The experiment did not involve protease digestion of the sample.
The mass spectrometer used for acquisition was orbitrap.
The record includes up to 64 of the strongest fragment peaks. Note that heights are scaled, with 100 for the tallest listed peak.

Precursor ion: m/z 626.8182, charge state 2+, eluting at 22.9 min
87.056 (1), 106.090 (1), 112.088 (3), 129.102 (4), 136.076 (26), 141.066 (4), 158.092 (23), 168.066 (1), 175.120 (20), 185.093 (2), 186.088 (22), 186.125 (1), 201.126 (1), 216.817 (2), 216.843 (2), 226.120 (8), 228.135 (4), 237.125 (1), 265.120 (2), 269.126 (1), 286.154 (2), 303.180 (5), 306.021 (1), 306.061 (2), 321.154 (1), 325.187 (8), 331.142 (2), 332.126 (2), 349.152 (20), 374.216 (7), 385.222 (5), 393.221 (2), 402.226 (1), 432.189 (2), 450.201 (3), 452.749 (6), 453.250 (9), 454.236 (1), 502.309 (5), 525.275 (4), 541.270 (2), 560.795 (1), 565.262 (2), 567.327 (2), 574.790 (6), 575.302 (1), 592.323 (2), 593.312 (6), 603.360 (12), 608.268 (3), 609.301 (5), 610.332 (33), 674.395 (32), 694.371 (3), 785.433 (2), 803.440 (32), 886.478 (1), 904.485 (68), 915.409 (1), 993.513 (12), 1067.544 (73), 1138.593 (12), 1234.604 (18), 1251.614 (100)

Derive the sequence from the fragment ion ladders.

Precursor at m/z 626.8182 and 2+, hence neutral mass 1251.622 Da.

For the y series, read from the C-terminus and start from water plus a proton (19.018):
y1 175.120: +156.102 = R
y2 303.180: +128.060 = Q
y3 374.216: +71.036 = A
y4 502.309: +128.093 = K
y5 603.360: +101.051 = T
y6 674.395: +71.035 = A
y7 803.440: +129.045 = E
y8 904.485: +101.045 = T
y9 1067.544: +163.059 = Y
y10 1138.593: +71.049 = A
Whole peptide (MH+) minus the last y ion: 114.04 = N

b ions in order from the N-terminus, measured from a proton (1.007):
b2 186.088: +185.081 = a gap that fits A + N, or G + Q (order open)
b3 349.152: +163.064 = Y
b4 450.201: +101.049 = T

The spectrum matches NAYTEATKAQR, whose calculated mass is 1251.621 Da.

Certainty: very high, 99%
Ion assignments:
ion	m/z
y1	175.120
y2	303.180
y3	374.216
y4	502.309
y5	603.360
y6	674.395
y7	803.440
y7++	402.226
y8	904.485
y8++	452.749
y9	1067.544
y10	1138.593
b2	186.088
b3	349.152
b4	450.201
y2-NH3	286.154
y7-H2O	785.433
y7-H2O++	393.221
y8-H2O	886.478
y9-H2O++	525.275
y10-H2O++	560.795
b3-H2O	331.142
b3-NH3	332.126
b4-H2O	432.189
a1	87.056
a2	158.092
a3	321.154
internal YT-CO	237.125
internal YT	265.120
Imm-R-NH3	112.088
Imm-Y	136.076